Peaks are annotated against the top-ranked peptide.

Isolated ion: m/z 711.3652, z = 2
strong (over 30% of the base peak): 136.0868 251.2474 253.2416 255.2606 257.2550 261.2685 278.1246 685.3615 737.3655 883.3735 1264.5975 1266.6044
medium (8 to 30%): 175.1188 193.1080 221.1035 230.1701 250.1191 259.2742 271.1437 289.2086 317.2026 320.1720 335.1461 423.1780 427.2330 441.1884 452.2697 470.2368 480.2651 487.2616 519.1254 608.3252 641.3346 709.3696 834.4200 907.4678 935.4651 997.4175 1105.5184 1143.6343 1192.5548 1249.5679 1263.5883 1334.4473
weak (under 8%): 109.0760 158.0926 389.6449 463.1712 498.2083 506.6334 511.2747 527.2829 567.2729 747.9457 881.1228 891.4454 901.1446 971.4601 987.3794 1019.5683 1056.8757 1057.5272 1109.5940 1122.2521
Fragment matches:
- 175.1188: y1 +R
- 487.2616: y4 +PSQ
- 685.3615: y6 +PT
- 1105.5184: y9 +YQE
- 317.2026: b1 +[TMT6plex]-S
- 480.2651: b2 +Y
- 608.3252: b3 +Q
- 737.3655: b4 +E
- 834.4200: b5 +P
- 935.4651: b6 +T
- 158.0926: y1-NH3
- 470.2368: y4-NH3
- 289.2086: a1
- 452.2697: a2
- 709.3696: a4
- 907.4678: a6
- 230.1701: intact tag
Plausible peptides:
1) [TMT6plex]-SYQEPTPSQR	0.99
Elemental formula: C58[13C]4H97N16[15N]O21; Precursor mass error: +0.6 ppm; Explained intensity: 27%; Order not shown by the fragments: P7-Q9

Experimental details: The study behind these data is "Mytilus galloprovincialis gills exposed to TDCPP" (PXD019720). This sample is of Mytilus galloprovincialis origin. Mediterranean mussels were exposed for 7 and 28 days to seawater (control), an acetone solvent control, or 10 µg/L of the flame retardant TDCPP, and their gill proteomes were compared. Gill protein pools from the six treatments were labelled with TMT 6-plex, with one pool per treatment in each of three multiplexed experiments. Each experiment was split into eight high-pH reversed-phase fractions. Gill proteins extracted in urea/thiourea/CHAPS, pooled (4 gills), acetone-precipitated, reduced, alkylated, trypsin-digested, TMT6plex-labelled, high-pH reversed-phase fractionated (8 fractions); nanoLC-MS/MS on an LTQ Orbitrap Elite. The sample: run type: fraction series; material: gills; mixed conditions: control, solvent control (acetone) and TDCPP 10 µg/L at 7 and 28 days; extract: high pH reversed-phase peptide fraction; fraction: fraction 2. The proteins were cleaved with trypsin. The instrument used was LTQ Orbitrap Elite.